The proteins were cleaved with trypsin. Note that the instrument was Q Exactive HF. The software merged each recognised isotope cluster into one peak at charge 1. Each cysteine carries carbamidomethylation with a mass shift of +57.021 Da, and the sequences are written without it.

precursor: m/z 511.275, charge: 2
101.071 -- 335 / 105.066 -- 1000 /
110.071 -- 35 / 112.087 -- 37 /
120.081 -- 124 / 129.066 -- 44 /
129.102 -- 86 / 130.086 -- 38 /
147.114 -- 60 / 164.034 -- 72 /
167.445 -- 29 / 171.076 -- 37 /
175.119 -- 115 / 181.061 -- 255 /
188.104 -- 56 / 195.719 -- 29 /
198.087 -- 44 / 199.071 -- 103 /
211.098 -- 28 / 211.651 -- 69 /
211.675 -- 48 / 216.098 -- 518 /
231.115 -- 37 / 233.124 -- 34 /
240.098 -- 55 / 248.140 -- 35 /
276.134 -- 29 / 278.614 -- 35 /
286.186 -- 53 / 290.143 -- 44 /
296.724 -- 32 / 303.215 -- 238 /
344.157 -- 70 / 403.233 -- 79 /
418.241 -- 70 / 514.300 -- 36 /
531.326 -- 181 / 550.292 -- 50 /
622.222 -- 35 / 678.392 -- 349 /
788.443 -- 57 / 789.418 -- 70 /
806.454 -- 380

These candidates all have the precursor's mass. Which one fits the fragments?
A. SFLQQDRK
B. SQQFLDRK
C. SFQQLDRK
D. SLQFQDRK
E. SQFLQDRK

B
How many b and y ions does each candidate match? 3 for A, 8 for B, 4 for C, 3 for D and 5 for E.

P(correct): 0.99
Fragment annotation: 101.071 (imm Q); 112.087 (imm R-NH3); 120.081 (imm F); 129.102 (y1-H2O); 130.086 (y1-NH3); 147.114 (y1); 188.104 (a2); 198.087 (b2-H2O); 199.071 (b2-NH3); 216.098 (b2); 248.140 (int(QF-CO)); 276.134 (int(QF)); 286.186 (y2-NH3); 303.215 (y2); 344.157 (b3); 418.241 (y3); 514.300 (y4-NH3); 531.326 (y4); 678.392 (y5); 788.443 (y6-H2O); 806.454 (y6)